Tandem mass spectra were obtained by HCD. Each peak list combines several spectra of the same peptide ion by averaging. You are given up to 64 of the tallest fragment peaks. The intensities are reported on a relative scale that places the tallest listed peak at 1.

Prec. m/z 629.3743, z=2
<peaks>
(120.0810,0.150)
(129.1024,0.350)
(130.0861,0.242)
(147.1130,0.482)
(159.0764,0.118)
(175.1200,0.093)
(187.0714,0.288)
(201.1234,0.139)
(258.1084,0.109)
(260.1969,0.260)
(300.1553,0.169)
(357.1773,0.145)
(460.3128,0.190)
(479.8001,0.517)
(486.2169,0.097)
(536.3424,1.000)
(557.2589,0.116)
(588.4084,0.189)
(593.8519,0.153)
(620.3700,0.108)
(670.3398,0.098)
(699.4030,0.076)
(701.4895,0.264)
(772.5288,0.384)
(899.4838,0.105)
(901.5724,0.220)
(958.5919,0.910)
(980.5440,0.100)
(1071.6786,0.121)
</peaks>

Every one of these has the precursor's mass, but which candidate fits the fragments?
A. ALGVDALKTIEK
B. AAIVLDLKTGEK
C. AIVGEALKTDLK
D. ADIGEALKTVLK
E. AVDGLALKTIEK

Choose D, ADIGEALKTVLK. Matched b and y ions per candidate: 2 for A, 2 for B, 3 for C, 19 for D and 2 for E.

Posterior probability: 99%
Ion assignments: 147.1130 y1 +K, 260.1969 y2 +L, 460.3128 y4 +TV, 588.4084 y5 +K, 701.4895 y6 +L, 772.5288 y7 +A, 901.5724 y8 +E, 958.5919 y9 +G, 479.8001 y9^2, 1071.6786 y10 +I, 536.3424 y10^2, 593.8519 y11^2 +D, 187.0714 b2 +AD, 300.1553 b3 +I, 357.1773 b4 +G, 486.2169 b5 +E, 557.2589 b6 +A, 670.3398 b7 +L, 899.4838 b9 +KT, 129.1024 y1-H2O, 130.0861 y1-NH3, 980.5440 b10-H2O, 159.0764 a2, 620.3700 prec-H2O^2, 201.1234 internal-TV, 258.1084 internal-GEA